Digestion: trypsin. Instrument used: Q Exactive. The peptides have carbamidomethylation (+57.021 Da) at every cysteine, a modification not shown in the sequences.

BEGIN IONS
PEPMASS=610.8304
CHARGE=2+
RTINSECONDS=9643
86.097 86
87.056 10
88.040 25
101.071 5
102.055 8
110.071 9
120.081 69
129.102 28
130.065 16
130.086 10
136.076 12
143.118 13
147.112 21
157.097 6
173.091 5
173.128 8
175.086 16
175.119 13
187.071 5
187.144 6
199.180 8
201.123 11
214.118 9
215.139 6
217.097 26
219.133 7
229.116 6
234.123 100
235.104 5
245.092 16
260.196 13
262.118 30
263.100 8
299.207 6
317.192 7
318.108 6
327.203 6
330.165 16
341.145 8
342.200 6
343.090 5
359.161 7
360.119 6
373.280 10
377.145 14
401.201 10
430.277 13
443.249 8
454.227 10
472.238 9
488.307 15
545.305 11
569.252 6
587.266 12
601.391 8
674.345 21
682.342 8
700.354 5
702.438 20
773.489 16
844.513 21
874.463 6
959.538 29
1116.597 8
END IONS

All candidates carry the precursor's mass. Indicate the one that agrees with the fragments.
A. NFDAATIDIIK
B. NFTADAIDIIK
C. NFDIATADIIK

Choice A, NFDAATIDIIK.

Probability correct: 99%
Fragment ions:
* 147.112 = y1
* 260.196 = y2
* 373.280 = y3
* 488.307 = y4
* 601.391 = y5
* 702.438 = y6
* 844.513 = y8
* 959.538 = y9
* 262.118 = b2
* 377.145 = b3
* 129.102 = y1-H2O
* 130.086 = y1-NH3
* 245.092 = b2-NH3
* 360.119 = b3-NH3
* 87.056 = a1
* 234.123 = a2
* 173.091 = internal-AT
* 187.071 = internal-DA
* 187.144 = internal-TI-CO
* 201.123 = internal-ID-CO
* 215.139 = internal-TI
* 229.116 = internal-ID
* 263.100 = internal-FD
* 330.165 = internal-TID
* 342.200 = internal-IDI
* 401.201 = internal-ATID
* 443.249 = internal-TIDI
* 86.097 = immonium L/I
* 88.040 = immonium D
* 120.081 = immonium F
Probably co-isolated: GVGIISEGNETVEDIAAR (3+, m/z 610.65): b2 157.097, y1 175.119, b3 214.118, y3 317.192, b4 327.203, y4 430.277, y5 545.305, y6 674.345, y8 874.463